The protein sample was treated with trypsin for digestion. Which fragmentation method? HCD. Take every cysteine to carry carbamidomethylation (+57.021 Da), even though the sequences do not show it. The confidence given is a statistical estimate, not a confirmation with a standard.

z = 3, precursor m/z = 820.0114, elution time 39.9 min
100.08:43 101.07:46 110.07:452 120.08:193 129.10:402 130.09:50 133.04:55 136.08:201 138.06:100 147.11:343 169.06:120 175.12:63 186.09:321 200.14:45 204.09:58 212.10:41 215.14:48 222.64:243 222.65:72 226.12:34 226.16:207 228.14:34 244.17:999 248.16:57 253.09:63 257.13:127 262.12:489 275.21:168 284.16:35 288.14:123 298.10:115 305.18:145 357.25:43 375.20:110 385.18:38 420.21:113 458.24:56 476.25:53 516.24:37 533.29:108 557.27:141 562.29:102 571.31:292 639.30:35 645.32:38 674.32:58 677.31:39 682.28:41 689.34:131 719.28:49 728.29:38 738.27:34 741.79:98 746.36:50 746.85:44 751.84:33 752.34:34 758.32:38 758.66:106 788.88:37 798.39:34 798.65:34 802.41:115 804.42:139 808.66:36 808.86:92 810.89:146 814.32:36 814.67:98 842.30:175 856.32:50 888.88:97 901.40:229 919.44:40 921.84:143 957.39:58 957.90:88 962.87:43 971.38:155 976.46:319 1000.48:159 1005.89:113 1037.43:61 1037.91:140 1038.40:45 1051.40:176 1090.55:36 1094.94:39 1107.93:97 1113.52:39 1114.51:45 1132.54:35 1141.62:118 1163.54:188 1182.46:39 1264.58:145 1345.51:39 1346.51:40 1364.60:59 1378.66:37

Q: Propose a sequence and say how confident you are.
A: GQAQCHCPENYHGDGMVCLPK (prob. 99%)

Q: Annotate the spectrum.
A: 101.07: immonium Q, 110.07: immonium H, 129.10: y1-H2O+, 130.09: y1-NH3+, 133.04: immonium C(cam), 136.08: immonium Y, 147.11: y1+, 169.06: b2-NH3+, 186.09: b2+, 226.16: y2-H2O+, 244.17: y2+, 257.13: b3+, 298.10: internal CH, 357.25: y3+, 385.18: b4+, 557.27: y10++, 682.28: b6+, 741.79: b12++, 758.32: y19+++, 804.42: y7+, 808.86: y14++, 842.30: b7+, 856.32: b15++, 888.88: y15++, 919.44: y8+, 921.84: b16++, 962.87: b17-NH3++, 971.38: b17++, 976.46: y9+, 1037.43: y17++, 1051.40: b18++, 1107.93: b19++, 1113.52: y10+, 1182.46: b10+, 1345.51: b11+, 1346.51: b11+ M+1